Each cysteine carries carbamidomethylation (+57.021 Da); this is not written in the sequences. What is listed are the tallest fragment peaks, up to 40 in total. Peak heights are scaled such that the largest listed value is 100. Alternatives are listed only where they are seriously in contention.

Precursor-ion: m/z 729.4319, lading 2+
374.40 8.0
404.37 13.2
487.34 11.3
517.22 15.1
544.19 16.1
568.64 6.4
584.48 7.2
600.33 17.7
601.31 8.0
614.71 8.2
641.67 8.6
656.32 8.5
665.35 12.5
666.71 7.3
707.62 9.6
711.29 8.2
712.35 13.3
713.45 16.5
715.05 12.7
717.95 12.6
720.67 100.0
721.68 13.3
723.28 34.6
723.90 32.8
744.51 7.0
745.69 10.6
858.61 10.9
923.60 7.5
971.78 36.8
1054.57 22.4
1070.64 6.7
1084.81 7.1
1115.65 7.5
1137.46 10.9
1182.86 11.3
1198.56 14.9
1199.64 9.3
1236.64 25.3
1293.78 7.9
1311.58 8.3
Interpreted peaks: y4 (404.37), y5 +I (517.22), y7 +DL (745.69), y8 +L (858.61), y9 +I (971.78), y10 +V (1070.64), y11 +Q (1198.56), b5 (487.34), b6 +I (600.33), b7 +L (713.45), b10 +DLI (1054.57), b13 +TVG (1311.58), b9-H2O (923.60), b12-H2O (1236.64), b13-H2O (1293.78), precursor-H2O++ (720.67), b6 isotope (601.31), y11 isotope (1199.64)
Call: TSAQVILDLITVGK
Chance of being right: 99%
Chemical formula: C65H116N16O21; Theoretical neutral mass: 1456.8501 Da; Precursor mass error: -0.6 ppm; Neutral mass: 1456.849 Da; Order not fixed by the main ion series: T1-A3, D8-L9, T11-G13

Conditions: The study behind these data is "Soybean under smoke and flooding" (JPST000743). Recorded for this sample: organism: Glycine max. The protein sample was treated with trypsin for digestion. Acquisition instrument: LTQ Orbitrap. Fragments were measured at unit resolution, so match them within 0.5 m/z.